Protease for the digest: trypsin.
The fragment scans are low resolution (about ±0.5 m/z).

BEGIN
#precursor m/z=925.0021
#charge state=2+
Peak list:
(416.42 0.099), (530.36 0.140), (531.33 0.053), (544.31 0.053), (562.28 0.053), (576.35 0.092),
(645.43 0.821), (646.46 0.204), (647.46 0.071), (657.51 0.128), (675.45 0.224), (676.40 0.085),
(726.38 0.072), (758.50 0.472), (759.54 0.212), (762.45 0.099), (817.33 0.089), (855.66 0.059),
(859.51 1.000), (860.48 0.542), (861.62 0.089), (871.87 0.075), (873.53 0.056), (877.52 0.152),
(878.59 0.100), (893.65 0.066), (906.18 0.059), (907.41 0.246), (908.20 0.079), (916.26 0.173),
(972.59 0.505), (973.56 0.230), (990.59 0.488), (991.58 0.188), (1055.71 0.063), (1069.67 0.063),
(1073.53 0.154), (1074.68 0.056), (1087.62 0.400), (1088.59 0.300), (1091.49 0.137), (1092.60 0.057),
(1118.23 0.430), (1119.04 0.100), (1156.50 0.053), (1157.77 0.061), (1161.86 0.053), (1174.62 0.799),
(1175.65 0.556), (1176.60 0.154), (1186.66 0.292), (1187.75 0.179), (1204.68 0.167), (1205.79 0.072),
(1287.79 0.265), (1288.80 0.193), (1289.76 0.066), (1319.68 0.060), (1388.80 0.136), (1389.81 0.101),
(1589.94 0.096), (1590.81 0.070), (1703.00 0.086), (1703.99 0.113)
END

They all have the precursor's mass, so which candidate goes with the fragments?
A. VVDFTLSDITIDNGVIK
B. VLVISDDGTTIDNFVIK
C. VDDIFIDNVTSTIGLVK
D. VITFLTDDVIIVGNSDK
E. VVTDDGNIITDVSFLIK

Answer: A

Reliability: high, 99%
Fragment ions:
416.42,y(4)
530.36,y(5)
531.33,y(5) isotope
562.28,b(5)
645.43,y(6)
646.46,y(6) isotope
657.51,b(6)-H2O
675.45,b(6)
676.40,b(6) isotope
758.50,y(7)
759.54,y(7) isotope
762.45,b(7)
859.51,y(8)
860.48,y(8) isotope
877.52,b(8)
878.59,b(8) isotope
916.26,parent-H2O++
972.59,y(9)
973.56,y(9) isotope
990.59,b(9)
991.58,b(9) isotope
1069.67,y(10)-H2O
1073.53,b(10)-H2O
1074.68,b(10)-H2O isotope
1087.62,y(10)
1088.59,y(10) isotope
1091.49,b(10)
1092.60,b(10) isotope
1157.77,y(11)-NH3
1174.62,y(11)
1175.65,y(11) isotope
1186.66,b(11)-H2O
1187.75,b(11)-H2O isotope
1204.68,b(11)
1205.79,b(11) isotope
1287.79,y(12)
1288.80,y(12) isotope
1319.68,b(12)
1388.80,y(13)
1389.81,y(13) isotope
1589.94,b(15)
1590.81,b(15) isotope
1703.00,b(16)